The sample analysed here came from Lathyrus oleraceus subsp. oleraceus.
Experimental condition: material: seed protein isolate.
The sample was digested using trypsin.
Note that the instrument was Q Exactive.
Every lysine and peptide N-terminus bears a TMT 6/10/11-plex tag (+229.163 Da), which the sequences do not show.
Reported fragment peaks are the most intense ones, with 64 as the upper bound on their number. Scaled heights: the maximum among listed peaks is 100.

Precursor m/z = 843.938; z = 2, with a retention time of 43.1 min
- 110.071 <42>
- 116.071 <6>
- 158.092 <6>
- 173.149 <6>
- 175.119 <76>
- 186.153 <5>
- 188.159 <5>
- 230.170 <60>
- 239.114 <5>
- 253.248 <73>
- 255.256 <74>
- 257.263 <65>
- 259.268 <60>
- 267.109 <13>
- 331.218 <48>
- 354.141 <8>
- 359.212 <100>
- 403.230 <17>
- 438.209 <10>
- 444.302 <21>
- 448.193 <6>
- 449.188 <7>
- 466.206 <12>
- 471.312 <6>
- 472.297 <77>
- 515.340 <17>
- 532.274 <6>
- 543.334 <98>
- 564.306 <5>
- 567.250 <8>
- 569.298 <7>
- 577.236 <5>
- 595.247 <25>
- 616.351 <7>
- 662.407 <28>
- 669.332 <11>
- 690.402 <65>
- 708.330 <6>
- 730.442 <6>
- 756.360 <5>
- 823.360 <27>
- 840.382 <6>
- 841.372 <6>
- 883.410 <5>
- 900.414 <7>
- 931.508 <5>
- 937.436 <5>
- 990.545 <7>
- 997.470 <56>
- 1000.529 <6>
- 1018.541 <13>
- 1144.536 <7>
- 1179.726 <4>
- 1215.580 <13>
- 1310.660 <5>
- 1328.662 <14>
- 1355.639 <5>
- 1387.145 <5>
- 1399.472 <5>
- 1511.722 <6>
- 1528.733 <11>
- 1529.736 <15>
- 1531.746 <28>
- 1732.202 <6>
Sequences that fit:
1. ELAFPGSSHEIDR (firm)
Modified residues: only the fixed ones
Calculated monoisotopic mass: 1685.8576 Da
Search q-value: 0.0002
Precursor neutral mass: 1685.861 Da
Labelled peaks: 110.071 = H immonium | 158.092 = y1-NH3+ | 175.119 = y1+ | 230.170 = whole tag | 239.114 = int(HE-CO) | 267.109 = int(HE) | 331.218 = a1+ | 354.141 = int(SHE) | 359.212 = b1+ | 403.230 = y3+ | 444.302 = a2+ | 466.206 = int(PGSSH) | 472.297 = b2+ | 515.340 = a3+ | 532.274 = y4+ | 543.334 = b3+ | 569.298 = b9-H2O++ | 595.247 = int(PGSSHE) | 662.407 = a4+ | 669.332 = y5+ | 690.402 = b4+ | 756.360 = y6+ | 900.414 = y8+ | 931.508 = b7+ | 990.545 = a8+ | 997.470 = y9+ | 1000.529 = b8-H2O+ | 1018.541 = b8+ | 1144.536 = y10+ | 1215.580 = y11+ | 1310.660 = y12-H2O+ | 1328.662 = y12+